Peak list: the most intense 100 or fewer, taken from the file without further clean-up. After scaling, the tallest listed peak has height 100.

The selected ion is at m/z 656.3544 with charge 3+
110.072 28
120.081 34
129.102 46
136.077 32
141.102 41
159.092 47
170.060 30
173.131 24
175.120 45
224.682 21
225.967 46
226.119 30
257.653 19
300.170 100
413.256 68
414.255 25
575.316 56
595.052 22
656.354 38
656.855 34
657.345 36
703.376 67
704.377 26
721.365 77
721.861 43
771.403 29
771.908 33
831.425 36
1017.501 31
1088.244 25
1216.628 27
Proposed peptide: LWLLPQAQWQQGETLR (0.99)
Mods: none; Precursor error: -0.6 ppm; Intensity explained: 59%; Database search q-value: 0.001
Peak identities: imm(W) (159.092), y1 (175.120), PQ internal (226.119), b2 (300.170), b3 (413.256), b3 13C (414.255), y5 (575.316), precursor 3+ (656.354), y6 (703.376), y6 13C (704.377), y12 2+ (721.365), y12 2+ 13C (721.861), y7 (831.425), y8 (1017.501), y10 (1216.628)

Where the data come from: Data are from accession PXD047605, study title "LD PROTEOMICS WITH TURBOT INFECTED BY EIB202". Sample organism: Scophthalmus maximus. Sample conditions: material: liver lipid droplets; time: 48 hours post-injection; treatment: PBS injection (control). Peptides were produced with trypsin as the protease. The measurements used Q Exactive HF as the mass spectrometer and HCD for fragmentation.